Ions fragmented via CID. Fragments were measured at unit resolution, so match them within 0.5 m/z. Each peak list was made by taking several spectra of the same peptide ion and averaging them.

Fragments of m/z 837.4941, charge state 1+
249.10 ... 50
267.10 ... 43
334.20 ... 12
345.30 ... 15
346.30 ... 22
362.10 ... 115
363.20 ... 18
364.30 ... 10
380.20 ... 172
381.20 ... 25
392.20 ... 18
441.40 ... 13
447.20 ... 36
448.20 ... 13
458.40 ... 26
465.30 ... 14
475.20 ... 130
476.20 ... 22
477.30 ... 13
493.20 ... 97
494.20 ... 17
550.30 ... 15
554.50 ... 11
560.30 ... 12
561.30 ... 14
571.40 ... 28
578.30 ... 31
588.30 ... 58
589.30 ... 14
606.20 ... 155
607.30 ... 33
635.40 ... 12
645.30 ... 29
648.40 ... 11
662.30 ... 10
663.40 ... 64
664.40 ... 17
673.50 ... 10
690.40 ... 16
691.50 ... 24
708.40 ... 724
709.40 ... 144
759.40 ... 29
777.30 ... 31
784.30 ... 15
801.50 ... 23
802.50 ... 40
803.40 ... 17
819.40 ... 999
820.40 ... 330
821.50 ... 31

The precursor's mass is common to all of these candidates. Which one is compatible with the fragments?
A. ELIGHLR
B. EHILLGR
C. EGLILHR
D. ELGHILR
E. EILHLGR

B fits best.

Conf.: 0.99
Marked peaks:
y5 571.40
y6 +H 708.40
b3 +EHI 380.20
b4 +L 493.20
b4-H2O 475.20
b5-H2O 588.30
p-H2O 819.40
b3 M+1 381.20
b4-H2O M+1 476.20
b4 M+1 494.20
b5-H2O M+1 589.30
y6 M+1 709.40